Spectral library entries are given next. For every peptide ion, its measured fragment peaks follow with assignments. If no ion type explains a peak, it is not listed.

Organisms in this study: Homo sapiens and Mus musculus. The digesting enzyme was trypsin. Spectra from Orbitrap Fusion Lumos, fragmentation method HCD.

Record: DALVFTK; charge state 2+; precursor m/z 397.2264
147.113/22 y1
157.134/8 int. AL-CO
159.077/100 a2
185.129/3 int. AL
185.165/17 int. LV-CO
187.071/35 b2
213.160/14 int. LV
219.149/7 int. VF-CO
221.129/7 int. FT-CO
230.150/13 y2-H2O
247.144/8 int. VF
248.161/58 y2
249.124/8 int. FT
300.156/13 b3
348.192/5 int. VFT
360.228/7 int. LVF
377.219/8 y3-H2O
395.229/77 y3
461.276/3 int. LVFT
476.287/7 y4-H2O
494.298/74 y4
589.371/3 y5-H2O
607.381/65 y5
678.418/5 y6
P(correct): 95%

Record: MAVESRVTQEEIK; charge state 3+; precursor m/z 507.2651
147.113/15 y1
175.090/32 a2
203.085/19 b2
260.197/18 y2
545.299/21 y9²⁺
609.819/33 y10²⁺
659.354/89 y11²⁺
694.872/100 y12²⁺
P(correct): 99%

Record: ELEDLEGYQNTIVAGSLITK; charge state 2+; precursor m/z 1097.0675
201.123/8 int. SL
215.139/16 a2
225.123/14 b2-H2O
243.134/21 b2
245.077/14 int. ED
248.161/14 y2
354.166/10 b3-H2O
358.161/24 int. LED
361.246/17 y3
469.193/35 b4-H2O
487.204/34 b4
561.360/8 y5
572.293/13 a5
582.279/9 b5-H2O
600.288/16 b5
618.383/37 y6
689.420/55 y7
711.319/8 b6-H2O
729.330/10 b6
786.352/8 b7
788.488/51 y8
901.573/17 y9
1002.620/24 y10
1116.661/41 y11
1227.693/22 y12-NH3
1244.718/52 y12
1274.551/9 b11-H2O
1407.786/29 y13
1447.788/10 y14-NH3
1464.804/100 y14
1575.826/9 y15-H2O
1593.845/48 y15
1821.962/10 y17
P(correct): 99%